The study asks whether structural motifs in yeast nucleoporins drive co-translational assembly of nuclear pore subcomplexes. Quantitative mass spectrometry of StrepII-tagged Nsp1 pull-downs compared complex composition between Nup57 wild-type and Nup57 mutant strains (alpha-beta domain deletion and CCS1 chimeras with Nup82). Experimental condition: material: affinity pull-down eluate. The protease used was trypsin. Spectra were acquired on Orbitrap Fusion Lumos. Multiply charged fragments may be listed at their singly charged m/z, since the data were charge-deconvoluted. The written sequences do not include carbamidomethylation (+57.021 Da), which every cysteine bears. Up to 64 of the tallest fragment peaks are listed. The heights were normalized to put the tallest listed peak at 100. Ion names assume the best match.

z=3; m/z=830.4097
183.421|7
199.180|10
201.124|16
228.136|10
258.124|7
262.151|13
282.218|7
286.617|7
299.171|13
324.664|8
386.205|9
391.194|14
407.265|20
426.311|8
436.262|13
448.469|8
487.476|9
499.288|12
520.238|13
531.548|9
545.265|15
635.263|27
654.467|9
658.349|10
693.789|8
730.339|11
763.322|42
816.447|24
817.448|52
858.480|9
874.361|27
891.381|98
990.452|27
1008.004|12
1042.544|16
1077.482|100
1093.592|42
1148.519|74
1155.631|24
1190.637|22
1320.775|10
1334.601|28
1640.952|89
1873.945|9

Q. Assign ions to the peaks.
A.
262.151 → y(2)
391.194 → y(3)
520.238 → y(4)
635.263 → y(5)
763.322 → y(6)
891.381 → y(7)
990.452 → y(8)
1077.482 → y(9)
1148.519 → y(10)
1334.601 → y(11)
299.171 → b(3)
386.205 → b(4)
499.288 → b(5)
1042.544 → b(10)
1155.631 → b(11)
874.361 → y(7)-NH3
201.124 → int. SL
228.136 → int. VQ
258.124 → int. WA

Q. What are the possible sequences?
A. LGQSLLSLDDIWASVQQDEESR
Confidence: high, 99%

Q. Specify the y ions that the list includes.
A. y2, y3, y4, y5, y6, y7, y8, y9, y10 and y11.

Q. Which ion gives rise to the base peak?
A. At m/z 1077.482: y(9), corresponding to the last 9 residues (SVQQDEESR), charge 1+.

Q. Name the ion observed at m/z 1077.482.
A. You are looking at y(9) at m/z 1077.482, which corresponds to the last 9 residues (SVQQDEESR), charge 1+.